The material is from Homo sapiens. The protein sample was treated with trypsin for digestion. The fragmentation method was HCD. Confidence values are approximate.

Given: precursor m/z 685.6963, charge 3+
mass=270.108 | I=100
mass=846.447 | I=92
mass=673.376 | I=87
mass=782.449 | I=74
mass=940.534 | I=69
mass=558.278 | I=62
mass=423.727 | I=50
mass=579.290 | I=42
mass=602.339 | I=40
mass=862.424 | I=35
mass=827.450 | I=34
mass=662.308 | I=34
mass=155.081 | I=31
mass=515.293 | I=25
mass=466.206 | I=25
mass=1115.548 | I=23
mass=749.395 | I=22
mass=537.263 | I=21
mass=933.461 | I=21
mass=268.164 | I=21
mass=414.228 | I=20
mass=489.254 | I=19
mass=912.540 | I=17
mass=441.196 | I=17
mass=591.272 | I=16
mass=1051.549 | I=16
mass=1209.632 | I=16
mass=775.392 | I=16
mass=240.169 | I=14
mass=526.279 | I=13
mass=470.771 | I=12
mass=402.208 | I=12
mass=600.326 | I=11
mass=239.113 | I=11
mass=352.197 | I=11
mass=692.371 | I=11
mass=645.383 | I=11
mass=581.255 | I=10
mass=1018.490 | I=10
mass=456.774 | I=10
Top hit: THIHLAPGLPGDPGIISGM(+15.99)R (99%)
Modified residues: oxidation on M19; Calculated mass: 2054.0731 Da; Error: -2.9 ppm; Bonds covered: 13 of 19; Order not fixed by the main ion series: T1-H2, P7-G8, G11-D12, S17-R20
Fragment ions: 466.206 -> y4, 579.290 -> y5, 692.371 -> y6, 749.395 -> y7, 846.447 -> y8, 423.727 -> y8++, 1018.490 -> y10, 1115.548 -> y11, 558.278 -> y11++, 239.113 -> b2, 352.197 -> b3, 489.254 -> b4, 602.339 -> b5, 673.376 -> b6, 827.450 -> b8, 414.228 -> b8++, 940.534 -> b9, 470.771 -> b9++, 1209.632 -> b12, 402.208 -> y4-CH4SO, 515.293 -> y5-CH4SO, 782.449 -> y8-CH4SO, 1051.549 -> y11-CH4SO, 526.279 -> y11-CH4SO++, 645.383 -> a6, 912.540 -> a9, 155.081 -> internal-PG, 268.164 -> internal-PGL, 270.108 -> internal-PGD, 537.263 -> internal-PGLPGD